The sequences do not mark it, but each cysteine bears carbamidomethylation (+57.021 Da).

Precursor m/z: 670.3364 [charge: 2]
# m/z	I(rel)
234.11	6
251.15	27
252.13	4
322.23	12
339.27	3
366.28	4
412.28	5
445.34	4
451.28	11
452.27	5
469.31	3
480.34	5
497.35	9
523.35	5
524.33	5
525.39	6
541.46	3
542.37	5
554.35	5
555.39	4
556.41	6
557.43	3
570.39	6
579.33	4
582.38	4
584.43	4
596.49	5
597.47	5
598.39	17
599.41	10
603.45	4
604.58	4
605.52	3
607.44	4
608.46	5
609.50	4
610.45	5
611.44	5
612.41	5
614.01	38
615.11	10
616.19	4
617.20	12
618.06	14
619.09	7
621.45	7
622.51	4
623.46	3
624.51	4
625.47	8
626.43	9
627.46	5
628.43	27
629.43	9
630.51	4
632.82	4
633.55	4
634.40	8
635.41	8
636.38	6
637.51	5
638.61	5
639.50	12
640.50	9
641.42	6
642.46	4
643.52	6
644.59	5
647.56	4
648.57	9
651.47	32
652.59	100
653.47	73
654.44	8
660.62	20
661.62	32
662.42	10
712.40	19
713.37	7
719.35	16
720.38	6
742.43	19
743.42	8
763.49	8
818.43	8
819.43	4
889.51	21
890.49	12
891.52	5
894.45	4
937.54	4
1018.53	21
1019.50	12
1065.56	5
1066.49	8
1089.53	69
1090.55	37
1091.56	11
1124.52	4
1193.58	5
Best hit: LHAEFNPQQGAK, probability 0.99
Calculated monoisotopic mass: 1338.6680 Da
Mass error: -7.3 ppm
Matched intensity: 39%
Backbone bonds with an ion: 9 of 11
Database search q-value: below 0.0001
Residues whose order the peaks leave open: P7-Q8, G10-A11
Annotated peaks:
- b2, 251.15
- b3, 322.23
- b4, 451.28
- a5, 570.39
- b5, 598.39
- y11^2, 614.01
- y6, 628.43
- y6+i, 629.43
- p-H2O^2, 661.62
- b6, 712.40
- b6+i, 713.37
- y7, 742.43
- y7+i, 743.42
- y8, 889.51
- y8+i, 890.49
- b8, 937.54
- y9, 1018.53
- y9+i, 1019.50
- b9, 1065.56
- y10, 1089.53
- y10+i, 1090.55
- b11, 1193.58

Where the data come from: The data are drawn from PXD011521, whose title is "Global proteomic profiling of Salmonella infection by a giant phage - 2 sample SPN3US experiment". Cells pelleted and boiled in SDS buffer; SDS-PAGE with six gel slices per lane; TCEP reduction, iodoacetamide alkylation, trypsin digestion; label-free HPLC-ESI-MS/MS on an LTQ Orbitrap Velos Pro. The protein sample was treated with trypsin for digestion. The instrument in this experiment was LTQ Orbitrap Velos. Expect fragment mass errors of up to 0.5 m/z.